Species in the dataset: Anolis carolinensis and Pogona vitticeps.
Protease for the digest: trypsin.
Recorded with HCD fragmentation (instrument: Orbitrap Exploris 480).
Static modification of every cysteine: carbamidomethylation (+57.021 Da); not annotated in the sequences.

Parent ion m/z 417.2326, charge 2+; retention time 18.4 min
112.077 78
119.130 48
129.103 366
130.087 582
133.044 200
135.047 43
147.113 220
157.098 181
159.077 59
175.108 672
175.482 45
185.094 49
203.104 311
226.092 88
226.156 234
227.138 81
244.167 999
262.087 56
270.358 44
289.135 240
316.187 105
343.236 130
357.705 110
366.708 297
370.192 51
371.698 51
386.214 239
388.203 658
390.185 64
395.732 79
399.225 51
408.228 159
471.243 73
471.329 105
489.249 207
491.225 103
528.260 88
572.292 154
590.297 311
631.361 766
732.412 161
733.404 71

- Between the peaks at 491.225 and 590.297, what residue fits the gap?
  The step is 99.072; valine (V) has residue mass 99.068 and matches it.

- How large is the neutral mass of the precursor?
  The expression (m/z − 1.00728) × 2 evaluates to 832.451 Da.

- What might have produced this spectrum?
  - TTCKVPK [0.99]

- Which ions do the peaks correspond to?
  129.103 y1-H2O
130.087 y1-NH3
133.044 immonium C(cam)
147.113 y1
175.108 a2
185.094 b2-H2O
203.104 b2
226.156 y2-H2O
227.138 y2-NH3
244.167 y2
262.087 TC internal
289.135 CK internal
316.187 y5++
343.236 y3
357.705 y6-H2O++
366.708 y6++
388.203 CKV internal
390.185 TCK internal
408.228 prec-H2O++
471.329 y4
489.249 TCKV internal
491.225 b4
572.292 b5-H2O
590.297 b5
631.361 y5
732.412 y6

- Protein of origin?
  Titin (TTN, A0ABM5EUM0, Pogona vitticeps), residues 19044 to 19050.

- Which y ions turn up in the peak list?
  y1, y2, y3, y4, y5 and y6.

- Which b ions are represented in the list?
  b2, b4 and b5.